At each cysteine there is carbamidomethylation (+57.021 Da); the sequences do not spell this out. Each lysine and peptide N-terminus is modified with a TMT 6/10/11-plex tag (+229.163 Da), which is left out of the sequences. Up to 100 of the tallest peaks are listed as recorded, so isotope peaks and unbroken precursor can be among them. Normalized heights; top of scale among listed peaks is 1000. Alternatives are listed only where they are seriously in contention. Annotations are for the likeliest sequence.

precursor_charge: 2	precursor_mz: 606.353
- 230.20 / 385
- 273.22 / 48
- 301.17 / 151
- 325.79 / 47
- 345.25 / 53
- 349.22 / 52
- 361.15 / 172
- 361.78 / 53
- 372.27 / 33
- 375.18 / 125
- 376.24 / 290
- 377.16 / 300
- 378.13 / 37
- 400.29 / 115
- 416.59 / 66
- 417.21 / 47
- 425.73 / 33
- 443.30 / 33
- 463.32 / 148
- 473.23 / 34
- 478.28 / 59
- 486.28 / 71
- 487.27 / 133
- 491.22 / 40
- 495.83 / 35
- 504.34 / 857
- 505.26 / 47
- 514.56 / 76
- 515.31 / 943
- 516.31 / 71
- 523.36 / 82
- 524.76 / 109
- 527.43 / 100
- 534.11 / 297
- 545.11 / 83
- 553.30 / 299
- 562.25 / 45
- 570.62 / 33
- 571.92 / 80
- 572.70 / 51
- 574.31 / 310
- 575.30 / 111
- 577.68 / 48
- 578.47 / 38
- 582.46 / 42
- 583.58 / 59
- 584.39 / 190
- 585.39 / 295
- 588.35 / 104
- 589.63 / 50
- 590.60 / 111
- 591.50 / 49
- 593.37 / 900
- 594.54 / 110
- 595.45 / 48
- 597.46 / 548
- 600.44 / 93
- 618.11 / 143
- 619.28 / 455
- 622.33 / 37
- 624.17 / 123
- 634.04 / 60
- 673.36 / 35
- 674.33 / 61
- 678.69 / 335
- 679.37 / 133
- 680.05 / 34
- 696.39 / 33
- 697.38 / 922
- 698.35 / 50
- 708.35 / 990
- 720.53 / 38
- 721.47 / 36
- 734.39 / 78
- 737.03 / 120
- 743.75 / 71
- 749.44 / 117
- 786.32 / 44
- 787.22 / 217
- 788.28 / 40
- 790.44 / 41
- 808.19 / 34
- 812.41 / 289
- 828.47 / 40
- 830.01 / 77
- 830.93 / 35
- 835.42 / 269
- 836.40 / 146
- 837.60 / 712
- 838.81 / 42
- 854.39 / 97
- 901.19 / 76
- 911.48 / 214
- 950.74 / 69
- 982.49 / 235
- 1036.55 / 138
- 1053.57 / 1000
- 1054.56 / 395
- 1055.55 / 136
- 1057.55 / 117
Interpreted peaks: 376.24 is y1 +K, 463.32 is y2 +S, 697.38 is y4 +YA, 349.22 is y4^2, 812.41 is y5 +D, 911.48 is y6 +V, 301.17 is b1 +A, 400.29 is b2 +V, 515.31 is b3 +D, 749.44 is b5 +YA, 679.37 is y4-18, 273.22 is a1, 372.27 is a2, 487.27 is a3, 597.46 is prec-18^2, 698.35 is y4 isotope
Hits:
1. AVDYASK [firm, 99%]
Modifications: only the fixed ones
Share of listed intensity explained: 24%
Backbone bonds with an ion: 5 of 6
Order not fixed by the main ion series: Y4-A5

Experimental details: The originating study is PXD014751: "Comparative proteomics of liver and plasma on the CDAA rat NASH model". This one is from Rattus norvegicus. The sample: strain: Han Wistar (RjHan:WI); time: 12 weeks on diet; diet: CDAA and CSAA animals mixed in one TMT plex. Digestion of the proteins employed trypsin. Mass spectrometer: Orbitrap Fusion Lumos. Fragmentation method: CID. Expect fragment mass errors of up to 0.5 m/z.